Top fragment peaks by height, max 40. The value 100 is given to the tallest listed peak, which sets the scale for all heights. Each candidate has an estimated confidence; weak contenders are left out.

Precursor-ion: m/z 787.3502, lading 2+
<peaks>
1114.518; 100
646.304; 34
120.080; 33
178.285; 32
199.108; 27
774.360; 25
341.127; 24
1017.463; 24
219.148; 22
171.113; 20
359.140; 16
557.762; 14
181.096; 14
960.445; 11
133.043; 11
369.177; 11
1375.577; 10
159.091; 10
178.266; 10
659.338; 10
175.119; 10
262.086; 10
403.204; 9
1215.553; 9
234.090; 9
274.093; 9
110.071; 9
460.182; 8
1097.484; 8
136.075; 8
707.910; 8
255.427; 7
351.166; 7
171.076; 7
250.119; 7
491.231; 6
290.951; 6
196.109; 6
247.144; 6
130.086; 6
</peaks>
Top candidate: PTC[+57.0215]TPGWQGWNNR (near certain)
Modifications: carbamidomethylation on C3 | Theoretical neutral mass: 1572.6892 Da | Cleavages seen: 9 of 12 | Protein match: Calsyntenin-1 (CLSTN1, O94985) | Protein's organism: Homo sapiens | Residues whose order the peaks leave open: P1-T2, G9-W10
Marked peaks:
<peaks>
1114.518; 100 (y9)
646.304; 34 (y5)
120.080; 33 (?)
178.285; 32 (?)
199.108; 27 (b2)
774.360; 25 (y6)
341.127; 24 (b3-H2O)
1017.463; 24 (y8)
219.148; 22 (?)
171.113; 20 (a2)
359.140; 16 (b3)
557.762; 14 (y9 2+)
181.096; 14 (b2-H2O)
960.445; 11 (y7)
133.043; 11 (immonium C(cam))
369.177; 11 (?)
1375.577; 10 (y11)
159.091; 10 (immonium W)
178.266; 10 (?)
659.338; 10 (?)
175.119; 10 (y1)
262.086; 10 (TC[+57.0215] internal)
403.204; 9 (y3)
1215.553; 9 (y10)
234.090; 9 (TC[+57.0215]-CO internal)
274.093; 9 (?)
110.071; 9 (?)
460.182; 8 (b4)
1097.484; 8 (y9-NH3)
136.075; 8 (?)
707.910; 8 (?)
255.427; 7 (?)
351.166; 7 (?)
171.076; 7 (?)
250.119; 7 (?)
491.231; 6 (?)
290.951; 6 (?)
196.109; 6 (?)
247.144; 6 (?)
130.086; 6 (?)
</peaks>

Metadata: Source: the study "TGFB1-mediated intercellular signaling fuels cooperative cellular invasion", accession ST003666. Biological source: Homo sapiens. The study asks how leader and follower cell subpopulations, isolated from a collectively invading cancer cell population by image-guided selection (SaGA), communicate during cooperative invasion. Conditioned media from the two subpopulations were compared by label-free proteomics to define differences in their secreted proteins. Recorded for this sample: material: conditioned medium; strain: follower subpopulation. Proteins were proteolysed with trypsin. Fragmentation by HCD; spectra measured on Thermo Orbitrap Fusion Lumos Tribrid.